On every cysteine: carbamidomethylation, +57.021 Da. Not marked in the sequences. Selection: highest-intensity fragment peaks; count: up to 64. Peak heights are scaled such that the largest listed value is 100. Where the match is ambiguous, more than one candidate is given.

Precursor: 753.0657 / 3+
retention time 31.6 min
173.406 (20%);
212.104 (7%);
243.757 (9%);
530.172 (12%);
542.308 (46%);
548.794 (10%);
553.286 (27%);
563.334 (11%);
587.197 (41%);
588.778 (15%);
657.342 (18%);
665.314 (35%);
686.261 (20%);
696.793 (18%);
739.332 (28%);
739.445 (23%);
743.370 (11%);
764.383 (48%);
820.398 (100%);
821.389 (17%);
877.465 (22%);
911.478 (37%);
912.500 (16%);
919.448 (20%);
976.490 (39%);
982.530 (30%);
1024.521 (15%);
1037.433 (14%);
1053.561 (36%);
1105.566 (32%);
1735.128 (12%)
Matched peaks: 553.286 b10²⁺ | 563.334 b5 | 739.445 y7 | 911.478 y9 | 982.530 y10 | 1053.561 y11 | 1105.566 b10
Peptide call: VHLNVVEGQEVAAGDPLVEGPK
Probability: 0.90
Modified residues: none; Elemental formula: C99H161N27O33; Calculated monoisotopic mass: 2256.1750 Da; Error: +0.1 ppm; Share of listed intensity explained: 25%; Cleavages seen: 6 of 21; Protein: DNA-directed RNA polymerase subunit beta' (rpoC, A0A0D8FX28); Protein positions: 1076-1097; Protein's organism: Ferrimicrobium acidiphilum; Measured neutral mass: 2256.175 Da; Residues whose order the peaks leave open: V1-V5, V6-E10, G14-D15, P16-K22

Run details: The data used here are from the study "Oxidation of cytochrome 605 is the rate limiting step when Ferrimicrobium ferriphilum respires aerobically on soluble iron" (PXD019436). Taxon: Ferrimicrobium acidiphilum DSM 19497. Sample conditions: strain: DSM 19497; material: cells. The digestion used trypsin. The mass spectrometer used was Orbitrap Fusion, with HCD as the fragmentation method.